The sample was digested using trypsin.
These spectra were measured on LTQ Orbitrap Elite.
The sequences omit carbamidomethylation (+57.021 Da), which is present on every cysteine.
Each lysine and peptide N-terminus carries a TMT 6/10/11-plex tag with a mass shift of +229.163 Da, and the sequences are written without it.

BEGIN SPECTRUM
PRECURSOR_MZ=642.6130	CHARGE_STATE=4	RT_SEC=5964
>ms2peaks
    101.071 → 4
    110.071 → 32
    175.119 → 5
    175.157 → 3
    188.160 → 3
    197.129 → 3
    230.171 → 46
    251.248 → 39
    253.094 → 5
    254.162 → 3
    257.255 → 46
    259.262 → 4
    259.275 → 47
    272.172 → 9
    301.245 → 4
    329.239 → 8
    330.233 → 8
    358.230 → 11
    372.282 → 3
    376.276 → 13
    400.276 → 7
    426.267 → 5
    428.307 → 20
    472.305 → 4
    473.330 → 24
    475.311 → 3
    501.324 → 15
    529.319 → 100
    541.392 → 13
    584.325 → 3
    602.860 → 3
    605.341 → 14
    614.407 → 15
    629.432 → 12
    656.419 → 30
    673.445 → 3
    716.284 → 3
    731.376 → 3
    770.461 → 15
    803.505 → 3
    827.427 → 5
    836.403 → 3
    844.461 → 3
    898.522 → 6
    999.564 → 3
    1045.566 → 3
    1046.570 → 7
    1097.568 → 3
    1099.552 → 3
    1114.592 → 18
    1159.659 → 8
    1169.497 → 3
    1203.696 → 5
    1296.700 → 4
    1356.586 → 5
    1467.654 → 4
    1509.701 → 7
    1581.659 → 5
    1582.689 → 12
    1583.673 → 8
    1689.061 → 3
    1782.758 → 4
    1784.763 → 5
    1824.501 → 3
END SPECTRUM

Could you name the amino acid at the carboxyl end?
Lysine, i.e. K.

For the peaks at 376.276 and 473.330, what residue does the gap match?
The observed gap, 97.054, agrees with the residue mass of proline (P), 97.053.

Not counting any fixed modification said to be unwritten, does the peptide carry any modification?
Negative.

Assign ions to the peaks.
{"376.276": "y(1)+", "473.330": "y(2)+", "1203.696": "y(6)+", "329.239": "b(1)+", "428.307": "b(2)+", "541.392": "b(3)+", "656.419": "b(4)+", "770.461": "b(5)+", "898.522": "b(6)+", "999.564": "b(7)+", "1114.592": "b(8)+", "1097.568": "b(8)-NH3+", "731.376": "b(11)-H2O++", "301.245": "a(1)+", "101.071": "imm Q", "110.071": "imm H", "230.171": "cleaved tag"}

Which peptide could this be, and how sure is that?
VVLDNQTDHLDEEKPK, 99%

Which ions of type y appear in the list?
y1, y2 and y6.

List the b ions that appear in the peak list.
b1, b2, b3, b4, b5, b6, b7 and b8.

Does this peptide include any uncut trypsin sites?
It has none.

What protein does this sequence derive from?
AP-3 complex subunit delta (MGAL_10B013723, A0A8B6GT04), residues 817 to 832.